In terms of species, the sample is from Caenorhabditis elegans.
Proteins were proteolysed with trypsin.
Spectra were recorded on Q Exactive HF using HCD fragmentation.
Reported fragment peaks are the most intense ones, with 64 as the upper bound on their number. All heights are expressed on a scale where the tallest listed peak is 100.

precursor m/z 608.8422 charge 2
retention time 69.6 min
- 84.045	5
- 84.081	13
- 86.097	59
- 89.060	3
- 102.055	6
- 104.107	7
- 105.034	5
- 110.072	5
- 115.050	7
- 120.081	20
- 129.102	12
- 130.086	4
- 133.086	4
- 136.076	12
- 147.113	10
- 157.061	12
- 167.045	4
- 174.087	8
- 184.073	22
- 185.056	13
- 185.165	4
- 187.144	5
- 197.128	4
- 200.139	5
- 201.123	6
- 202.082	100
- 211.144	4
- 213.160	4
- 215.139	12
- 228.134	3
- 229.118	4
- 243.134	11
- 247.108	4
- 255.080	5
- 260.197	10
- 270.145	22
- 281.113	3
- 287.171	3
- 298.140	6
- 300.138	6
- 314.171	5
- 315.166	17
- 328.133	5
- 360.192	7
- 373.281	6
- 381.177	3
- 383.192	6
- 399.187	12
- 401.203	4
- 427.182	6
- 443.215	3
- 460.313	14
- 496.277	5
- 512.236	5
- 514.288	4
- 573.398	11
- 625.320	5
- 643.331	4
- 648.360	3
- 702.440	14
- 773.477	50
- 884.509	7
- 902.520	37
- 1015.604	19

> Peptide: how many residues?
11 residues.

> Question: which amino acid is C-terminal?
Lysine (K).

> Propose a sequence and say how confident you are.
SNLEAEISLLK
ID confidence: 0.99

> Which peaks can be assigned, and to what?
84.045 E-H2O immonium | 84.081 K-NH3 immonium | 86.097 L/I immonium | 102.055 E immonium | 129.102 y1-H2O | 130.086 y1-NH3 | 147.113 y1 | 174.087 a2 | 184.073 b2-H2O | 185.056 b2-NH3 | 200.139 int(NL-CO) | 201.123 int(IS) | 202.082 b2 | 215.139 int(LE-CO) | 228.134 int(NL) | 243.134 int(LE) | 260.197 y2 | 287.171 a3 | 298.140 b3-NH3 | 314.171 int(LEA) | 315.166 b3 | 373.281 y3 | 401.203 int(AEIS) | 427.182 b4-NH3 | 443.215 int(LEAE) | 460.313 y4 | 573.398 y5 | 702.440 y6 | 773.477 y7 | 884.509 y8-H2O | 902.520 y8 | 1015.604 y9